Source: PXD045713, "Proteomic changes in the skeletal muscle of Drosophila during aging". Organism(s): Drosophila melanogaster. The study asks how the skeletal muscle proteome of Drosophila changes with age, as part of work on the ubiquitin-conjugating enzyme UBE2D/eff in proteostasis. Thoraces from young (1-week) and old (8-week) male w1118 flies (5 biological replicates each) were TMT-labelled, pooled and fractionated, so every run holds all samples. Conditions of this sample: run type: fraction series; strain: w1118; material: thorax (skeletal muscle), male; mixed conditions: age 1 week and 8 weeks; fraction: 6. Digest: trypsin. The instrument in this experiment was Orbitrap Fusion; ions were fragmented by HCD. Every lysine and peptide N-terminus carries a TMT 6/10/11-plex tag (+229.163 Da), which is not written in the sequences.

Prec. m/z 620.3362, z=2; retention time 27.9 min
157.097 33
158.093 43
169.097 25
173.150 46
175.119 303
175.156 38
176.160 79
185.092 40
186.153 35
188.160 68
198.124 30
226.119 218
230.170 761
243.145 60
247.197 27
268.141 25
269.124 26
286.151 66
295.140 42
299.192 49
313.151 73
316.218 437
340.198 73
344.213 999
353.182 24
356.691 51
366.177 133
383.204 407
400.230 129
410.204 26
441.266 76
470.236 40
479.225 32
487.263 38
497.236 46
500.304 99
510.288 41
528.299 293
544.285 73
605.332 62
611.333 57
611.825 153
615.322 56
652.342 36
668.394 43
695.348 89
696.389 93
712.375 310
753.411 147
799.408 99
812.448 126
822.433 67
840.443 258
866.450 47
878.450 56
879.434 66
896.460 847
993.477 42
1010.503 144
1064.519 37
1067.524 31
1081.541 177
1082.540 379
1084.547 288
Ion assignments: 157.10: PS-CO internal | 158.09: y1-NH3 | 169.10: PA internal | 175.12: y1 | 185.09: PS internal | 198.12: PQ-CO internal | 226.12: PQ internal | 230.17: whole tag | 286.15: y2-NH3 | 295.14: SPQ-H2O internal | 313.15: SPQ internal | 316.22: a1 | 344.21: b1 | 353.18: PSPA internal | 356.69: y7++ | 383.20: y3-NH3 | 400.23: y3 | 410.20: PSPAG internal | 441.27: b2 | 470.24: y4-NH3 | 487.26: y4 | 497.24: PSPAGS internal | 500.30: a3 | 510.29: b3-H2O | 528.30: b3 | 544.29: y5 | 611.33: precursor-H2O++ | 611.83: precursor-NH3++ | 615.32: y6 | 668.39: a5 | 695.35: y7-NH3 | 696.39: b5 | 712.38: y7 | 753.41: b6 | 799.41: y8 | 812.45: a7 | 822.43: b7-H2O | 840.44: b7 | 878.45: y9-H2O | 879.43: y9-NH3 | 896.46: y9
Candidate: NPSPAGSPQR
Conf.: 0.99
Calculated monoisotopic mass: 1238.6570 Da
Mass error: +0.7 ppm
Share of listed intensity explained: 78%
Bonds covered: 8 of 9
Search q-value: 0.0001
Organism: Drosophila melanogaster
Measured neutral mass: 1238.658 Da
Stretches of unproven order: P8-Q9